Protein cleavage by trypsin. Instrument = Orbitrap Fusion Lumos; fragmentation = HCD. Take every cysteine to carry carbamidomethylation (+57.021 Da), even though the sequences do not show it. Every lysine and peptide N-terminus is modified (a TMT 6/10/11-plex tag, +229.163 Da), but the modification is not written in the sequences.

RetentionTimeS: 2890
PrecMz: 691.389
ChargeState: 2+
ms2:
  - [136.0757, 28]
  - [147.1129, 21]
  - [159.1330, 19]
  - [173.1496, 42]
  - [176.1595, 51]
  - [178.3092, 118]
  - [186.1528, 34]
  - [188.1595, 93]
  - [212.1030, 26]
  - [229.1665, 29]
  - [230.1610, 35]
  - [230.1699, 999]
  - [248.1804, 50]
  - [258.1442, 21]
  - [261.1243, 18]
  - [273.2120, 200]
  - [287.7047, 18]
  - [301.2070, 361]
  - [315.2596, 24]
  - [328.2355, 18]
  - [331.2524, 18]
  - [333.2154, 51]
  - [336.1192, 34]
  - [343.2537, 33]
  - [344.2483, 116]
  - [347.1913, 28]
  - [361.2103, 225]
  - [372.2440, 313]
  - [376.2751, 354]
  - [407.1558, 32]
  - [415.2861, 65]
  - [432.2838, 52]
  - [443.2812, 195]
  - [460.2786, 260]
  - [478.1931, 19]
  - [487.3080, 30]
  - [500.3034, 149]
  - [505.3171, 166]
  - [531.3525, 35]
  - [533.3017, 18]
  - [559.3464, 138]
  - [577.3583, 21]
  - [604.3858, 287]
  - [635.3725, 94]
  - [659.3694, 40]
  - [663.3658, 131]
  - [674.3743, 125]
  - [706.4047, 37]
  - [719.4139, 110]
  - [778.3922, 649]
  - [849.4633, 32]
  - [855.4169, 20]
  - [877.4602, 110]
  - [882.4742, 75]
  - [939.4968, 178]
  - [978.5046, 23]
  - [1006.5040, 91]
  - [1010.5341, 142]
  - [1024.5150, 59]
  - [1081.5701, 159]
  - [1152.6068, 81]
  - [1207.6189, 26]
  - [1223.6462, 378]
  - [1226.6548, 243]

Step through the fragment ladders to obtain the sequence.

Since the precursor at m/z 691.389 has charge 2+, its neutral mass is 1380.763 Da.

Beginning at water plus a proton (19.018), read the y ions from the C-terminus:
y1 376.2751: +357.2573 = K(+229.16)
y2 505.3171: +129.0420 = E
y3 604.3858: +99.0687 = V
y4 719.4139: +115.0281 = D
y5 882.4742: +163.0603 = Y
y6 939.4968: +57.0226 = G
y7 1010.5341: +71.0373 = A
y8 1081.5701: +71.0360 = A
MH+ - last y ion: 300.20 = A with the terminal +229.16

b series, N-terminal residue first, counted from a proton (1.007):
b1 301.2070: +300.1997 = A with the terminal +229.16
b2 372.2440: +71.0370 = A
b3 443.2812: +71.0372 = A
b4 500.3034: +57.0222 = G
b5 663.3658: +163.0624 = Y
b6 778.3922: +115.0264 = D
b7 877.4602: +99.0680 = V
b8 1006.5040: +129.0438 = E
Last b -> MH+ - H2O (whole peptide): 357.26 = K(+229.16)

The match is the peptide AAAGYDVEK. Its calculated mass is 1380.765 Da.

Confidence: 0.99
Peak assignments: 376.2751 -> y1 +K; 505.3171 -> y2 +E; 604.3858 -> y3 +V; 719.4139 -> y4 +D; 882.4742 -> y5 +Y; 939.4968 -> y6 +G; 1010.5341 -> y7 +A; 1081.5701 -> y8 +A; 301.2070 -> b1 +A; 372.2440 -> b2 +A; 443.2812 -> b3 +A; 500.3034 -> b4 +G; 663.3658 -> b5 +Y; 778.3922 -> b6 +D; 877.4602 -> b7 +V; 1006.5040 -> b8 +E; 487.3080 -> y2-H2O; 273.2120 -> a1; 344.2483 -> a2; 415.2861 -> a3; 635.3725 -> a5; 849.4633 -> a7; 978.5046 -> a8; 336.1192 -> internal GYD; 407.1558 -> internal AGYD; 136.0757 -> imm. Y; 230.1699 -> intact tag